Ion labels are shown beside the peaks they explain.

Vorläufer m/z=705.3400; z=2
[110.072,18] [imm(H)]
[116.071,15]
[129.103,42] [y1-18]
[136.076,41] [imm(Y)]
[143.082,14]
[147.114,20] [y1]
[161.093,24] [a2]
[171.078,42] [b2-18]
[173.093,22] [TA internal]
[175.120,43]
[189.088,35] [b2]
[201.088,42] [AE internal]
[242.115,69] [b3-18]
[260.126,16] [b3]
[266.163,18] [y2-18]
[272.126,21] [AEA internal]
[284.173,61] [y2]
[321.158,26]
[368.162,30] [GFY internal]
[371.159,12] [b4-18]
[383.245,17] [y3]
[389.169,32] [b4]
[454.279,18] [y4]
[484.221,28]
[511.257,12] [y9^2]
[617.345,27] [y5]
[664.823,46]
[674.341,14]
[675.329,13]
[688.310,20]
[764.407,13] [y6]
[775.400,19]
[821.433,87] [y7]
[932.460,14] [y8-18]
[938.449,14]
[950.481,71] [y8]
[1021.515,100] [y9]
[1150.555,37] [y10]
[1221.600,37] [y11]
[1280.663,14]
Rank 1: STAEAEGFYAVHK 99%
Formula: C63H92N16O21
Error: +2.2 ppm
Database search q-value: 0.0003
Protein match: Nucleoside diphosphate kinase (ndk, A0A4V0YQQ5)
Neutral mass: 1408.665 Da
Stretches of unproven order: S1-T2

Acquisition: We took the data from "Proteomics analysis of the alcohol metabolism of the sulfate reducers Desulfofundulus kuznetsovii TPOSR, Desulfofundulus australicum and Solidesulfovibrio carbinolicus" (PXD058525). Conditions of this sample: material: cells; genotype: wild type; treatment: electron donor: methanol; dose: 20 mM; medium: sulfate basal medium with cobalt and vitamin B12; time: mid-exponential phase. Peptides were generated by digestion with trypsin. Acquired on Orbitrap Exploris 480 with HCD.